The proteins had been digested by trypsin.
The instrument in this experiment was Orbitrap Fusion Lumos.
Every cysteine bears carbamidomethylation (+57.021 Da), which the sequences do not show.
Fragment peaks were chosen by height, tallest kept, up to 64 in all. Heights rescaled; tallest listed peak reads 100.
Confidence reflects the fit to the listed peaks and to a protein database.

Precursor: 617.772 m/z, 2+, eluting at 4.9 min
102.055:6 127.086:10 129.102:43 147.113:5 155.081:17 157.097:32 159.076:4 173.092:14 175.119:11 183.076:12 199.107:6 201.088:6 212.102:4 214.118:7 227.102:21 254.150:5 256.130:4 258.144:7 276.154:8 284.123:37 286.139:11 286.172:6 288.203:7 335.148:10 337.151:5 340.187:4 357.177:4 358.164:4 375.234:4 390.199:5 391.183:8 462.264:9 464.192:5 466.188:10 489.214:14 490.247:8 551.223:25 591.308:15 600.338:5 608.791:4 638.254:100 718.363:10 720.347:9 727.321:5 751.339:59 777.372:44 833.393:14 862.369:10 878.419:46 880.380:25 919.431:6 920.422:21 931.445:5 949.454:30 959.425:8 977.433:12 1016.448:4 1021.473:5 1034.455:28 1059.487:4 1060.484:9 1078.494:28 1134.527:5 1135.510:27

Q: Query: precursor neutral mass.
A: 1233.529 Da; that is (m/z − 1.00728) times 2.

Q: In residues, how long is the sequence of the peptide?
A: 11 residues.

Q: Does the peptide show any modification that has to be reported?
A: No, none to report.

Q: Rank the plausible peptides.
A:
  EAGPELSSECR (confidence 99%)

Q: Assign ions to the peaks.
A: 175.119: y1 +R | 335.148: y2 +C | 464.192: y3 +E | 551.223: y4 +S | 638.254: y5 +S | 751.339: y6 +L | 880.380: y7 +E | 977.433: y8 +P | 1034.455: y9 +G | 201.088: b2 +EA | 862.369: y7-H2O | 959.425: y8-H2O | 1016.448: y9-H2O | 183.076: b2-H2O | 337.151: b4-H2O | 466.188: b5-H2O | 102.055: a1 | 173.092: a2 | 284.123: internal GPE | 340.187: internal PEL

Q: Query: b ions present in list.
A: b2.

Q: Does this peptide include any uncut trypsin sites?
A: No missed sites.